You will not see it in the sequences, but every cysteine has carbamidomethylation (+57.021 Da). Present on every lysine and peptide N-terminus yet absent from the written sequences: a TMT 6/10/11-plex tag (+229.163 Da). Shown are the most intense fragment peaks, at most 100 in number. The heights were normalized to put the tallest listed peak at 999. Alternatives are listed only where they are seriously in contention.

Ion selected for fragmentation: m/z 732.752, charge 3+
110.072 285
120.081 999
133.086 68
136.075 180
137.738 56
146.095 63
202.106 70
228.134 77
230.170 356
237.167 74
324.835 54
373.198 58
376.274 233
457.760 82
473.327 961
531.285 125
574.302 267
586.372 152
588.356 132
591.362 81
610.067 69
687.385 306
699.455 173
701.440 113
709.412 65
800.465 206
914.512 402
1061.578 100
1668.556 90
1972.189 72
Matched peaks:
376.274 y1 +K
473.327 y2 +P
237.167 y2^2
588.356 y3 +D
701.440 y4 +I
574.302 b4
687.385 b5 +L
800.465 b6 +L
914.512 b7 +N
1061.578 b8 +F
228.134 LN internal
120.081 imm(F)
230.170 whole tag
Top candidate: AGTDLLNFLSSFIDPK, secure
Mods: only the fixed ones
Share of listed intensity explained: 71%
Backbone bonds with an ion: 9 of 15
From protein: Apolipoprotein A-II (APOA2, P81644)
Location: 79-94
Observed mass: 2195.234 Da
Order not fixed by the main ion series: A1-D4, L9-F12

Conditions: The sample under study is from Bos taurus. The study asks how the plasma proteome of dairy cows changes during the transition from late pregnancy to early lactation, and whether it differs between over-conditioned (high body condition score) and normal cows. Plasma from 5 cows per group at days -49, +7 and +21 relative to calving was measured by TMT 10plex quantitative proteomics, with a pooled internal standard in each plex. Experimental condition: strain: Holstein; material: blood plasma. The digesting enzyme was trypsin. Spectrometer: Q Exactive Plus.